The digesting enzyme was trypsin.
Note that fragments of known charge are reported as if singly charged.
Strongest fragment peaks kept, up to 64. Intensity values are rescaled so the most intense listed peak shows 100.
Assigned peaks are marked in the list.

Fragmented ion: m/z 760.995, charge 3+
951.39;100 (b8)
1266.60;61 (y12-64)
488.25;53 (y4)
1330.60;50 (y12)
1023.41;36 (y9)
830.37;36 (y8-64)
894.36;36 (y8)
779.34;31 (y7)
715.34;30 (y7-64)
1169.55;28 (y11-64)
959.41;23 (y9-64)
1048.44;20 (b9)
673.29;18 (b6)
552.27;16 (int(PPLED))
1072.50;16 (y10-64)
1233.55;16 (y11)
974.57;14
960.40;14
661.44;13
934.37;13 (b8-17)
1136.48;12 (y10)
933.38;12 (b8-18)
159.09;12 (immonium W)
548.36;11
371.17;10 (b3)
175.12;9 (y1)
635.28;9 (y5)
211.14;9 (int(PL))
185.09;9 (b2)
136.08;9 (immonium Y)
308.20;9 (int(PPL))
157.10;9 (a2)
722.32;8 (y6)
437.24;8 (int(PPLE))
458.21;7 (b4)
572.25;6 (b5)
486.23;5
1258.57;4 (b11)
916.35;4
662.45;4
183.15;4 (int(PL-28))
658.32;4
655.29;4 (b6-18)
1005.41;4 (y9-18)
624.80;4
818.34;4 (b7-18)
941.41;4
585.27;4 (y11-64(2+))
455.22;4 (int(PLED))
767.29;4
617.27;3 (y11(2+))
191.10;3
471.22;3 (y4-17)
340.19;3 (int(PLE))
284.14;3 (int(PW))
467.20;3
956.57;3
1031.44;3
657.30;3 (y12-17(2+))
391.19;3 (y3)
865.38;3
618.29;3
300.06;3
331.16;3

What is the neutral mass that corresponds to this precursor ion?
Using (m/z − 1.00728) × 3, the mass is 2279.963 Da.

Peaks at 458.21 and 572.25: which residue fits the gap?
A gap of 114.04 fits asparagine (N), residue mass 114.04.

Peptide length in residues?
20 amino acid residues.

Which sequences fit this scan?
SPWSNTYDPPLEDGSM[Oxidation]PSER (99%)